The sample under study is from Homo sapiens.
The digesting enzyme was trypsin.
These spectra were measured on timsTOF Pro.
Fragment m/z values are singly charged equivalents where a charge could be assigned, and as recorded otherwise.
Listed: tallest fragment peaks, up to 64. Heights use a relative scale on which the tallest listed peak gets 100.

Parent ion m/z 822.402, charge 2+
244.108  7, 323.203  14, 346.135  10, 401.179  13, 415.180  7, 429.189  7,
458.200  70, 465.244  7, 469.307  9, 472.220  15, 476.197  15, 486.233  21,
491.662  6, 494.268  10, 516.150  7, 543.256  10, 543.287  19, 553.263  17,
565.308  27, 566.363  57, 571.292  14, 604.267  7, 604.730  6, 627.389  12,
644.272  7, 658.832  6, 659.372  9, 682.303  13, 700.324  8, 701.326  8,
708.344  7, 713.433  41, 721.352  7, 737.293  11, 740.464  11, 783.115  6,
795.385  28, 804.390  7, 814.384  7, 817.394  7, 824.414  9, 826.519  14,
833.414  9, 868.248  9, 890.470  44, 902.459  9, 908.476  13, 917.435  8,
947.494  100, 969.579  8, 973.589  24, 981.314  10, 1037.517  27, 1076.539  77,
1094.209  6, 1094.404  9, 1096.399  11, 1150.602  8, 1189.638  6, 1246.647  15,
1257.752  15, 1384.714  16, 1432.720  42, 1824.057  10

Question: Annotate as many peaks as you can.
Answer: 476.197 [b4-18] | 553.263 [y4] | 682.303 [y5] | 795.385 [y6] | 890.470 [y7-18] | 908.476 [y7] | 1037.517 [y8] | 1150.602 [y9] | 1384.714 [y11]

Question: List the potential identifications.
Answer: MQSFLELLEYENK
How sure: high, 99%

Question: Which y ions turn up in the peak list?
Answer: y4, y5, y6, y7, y8, y9 and y11.

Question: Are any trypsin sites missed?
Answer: Missed cleavages: none.

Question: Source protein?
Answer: [Pyruvate dehydrogenase (acetyl-transferring)] kinase isozyme 3, mitochondrial (PDK3, Q15120), residues 85 to 97.